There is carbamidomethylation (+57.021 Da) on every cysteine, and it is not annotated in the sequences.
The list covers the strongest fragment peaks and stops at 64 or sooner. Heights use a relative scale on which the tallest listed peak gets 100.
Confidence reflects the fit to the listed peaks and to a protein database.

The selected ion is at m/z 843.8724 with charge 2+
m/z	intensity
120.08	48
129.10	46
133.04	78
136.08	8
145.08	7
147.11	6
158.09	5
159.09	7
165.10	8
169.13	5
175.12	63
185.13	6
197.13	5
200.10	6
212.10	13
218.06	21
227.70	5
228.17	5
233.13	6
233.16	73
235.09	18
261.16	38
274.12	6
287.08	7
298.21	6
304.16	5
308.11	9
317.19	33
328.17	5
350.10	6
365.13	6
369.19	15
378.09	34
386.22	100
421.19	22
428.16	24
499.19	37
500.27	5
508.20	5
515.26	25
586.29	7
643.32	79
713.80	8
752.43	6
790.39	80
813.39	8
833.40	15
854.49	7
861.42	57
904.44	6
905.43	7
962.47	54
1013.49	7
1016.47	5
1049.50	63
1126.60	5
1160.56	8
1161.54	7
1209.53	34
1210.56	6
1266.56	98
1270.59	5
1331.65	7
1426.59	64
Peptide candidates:
  IFCGCSTAFGAEPNR: 0.99
Modifications: only the fixed ones
Formula: C71H107N21O23S2
Calculated monoisotopic mass: 1685.7290 Da
Matched intensity: 74%
Protein: Aspartyl/glutamyl-tRNA(Asn/Gln) amidotransferase subunit B (gatB, Q1DCA2)
Residues: 24-38
Species: Myxococcus xanthus
Order taken from the database: I1-F2, P13-N14
Annotated peaks:
m/z 386.22: y3
m/z 1266.56: y12
m/z 790.39: y7
m/z 643.32: y6
m/z 133.04: imm. C(cam)
m/z 233.16: a2
m/z 1426.59: y13
m/z 1049.50: y10
m/z 175.12: y1
m/z 861.42: y8
m/z 962.47: y9
m/z 120.08: imm. F
m/z 261.16: b2
m/z 378.09: internal CGC
m/z 1209.53: y11
m/z 515.26: y4
m/z 421.19: b3
m/z 218.06: internal CG
m/z 369.19: y3-NH3
m/z 212.10: internal PN
m/z 308.11: internal FC
m/z 713.80: y13^2+
m/z 586.29: y5
m/z 365.13: internal FCG
m/z 158.09: y1-NH3

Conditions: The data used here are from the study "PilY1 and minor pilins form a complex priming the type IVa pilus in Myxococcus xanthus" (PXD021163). Material from Myxococcus xanthus DK 1622 was analysed. The sample: strain: DK1622 derivative. Digestion of the proteins employed trypsin. The peptides were measured on Q Exactive.